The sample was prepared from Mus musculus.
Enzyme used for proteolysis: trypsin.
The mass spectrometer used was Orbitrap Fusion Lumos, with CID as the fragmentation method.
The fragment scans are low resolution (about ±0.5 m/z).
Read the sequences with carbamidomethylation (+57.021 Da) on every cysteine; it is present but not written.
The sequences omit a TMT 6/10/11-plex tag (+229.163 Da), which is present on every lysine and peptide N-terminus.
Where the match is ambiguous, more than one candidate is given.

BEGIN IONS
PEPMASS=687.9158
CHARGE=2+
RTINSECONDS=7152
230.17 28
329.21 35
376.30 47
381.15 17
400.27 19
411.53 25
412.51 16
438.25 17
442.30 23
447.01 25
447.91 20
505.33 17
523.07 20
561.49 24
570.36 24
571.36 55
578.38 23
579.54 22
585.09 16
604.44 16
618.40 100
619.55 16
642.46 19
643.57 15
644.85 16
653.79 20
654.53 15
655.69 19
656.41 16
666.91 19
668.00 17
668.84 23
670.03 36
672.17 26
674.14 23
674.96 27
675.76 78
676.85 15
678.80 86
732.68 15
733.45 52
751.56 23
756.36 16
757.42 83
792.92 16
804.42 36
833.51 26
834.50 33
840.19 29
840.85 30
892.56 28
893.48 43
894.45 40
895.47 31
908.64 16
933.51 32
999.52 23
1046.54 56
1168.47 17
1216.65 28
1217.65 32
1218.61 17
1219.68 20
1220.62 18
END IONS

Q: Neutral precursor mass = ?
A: From (m/z − 1.00728) × 2 we get 1373.817 Da.

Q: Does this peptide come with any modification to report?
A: The answer is no.

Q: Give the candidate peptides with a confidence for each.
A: VIEADLEK - firm, 99%

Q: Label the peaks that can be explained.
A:
- b1, 329.21
- y1, 376.30
- b2, 442.30
- y2, 505.33
- b3, 571.36
- y3, 618.40
- y3 isotope, 619.55
- b4, 642.46
- prec-H2O++, 678.80
- y4, 733.45
- b5, 757.42
- y5, 804.42
- y6, 933.51
- b7, 999.52
- y7, 1046.54

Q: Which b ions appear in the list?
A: b1, b2, b3, b4, b5 and b7.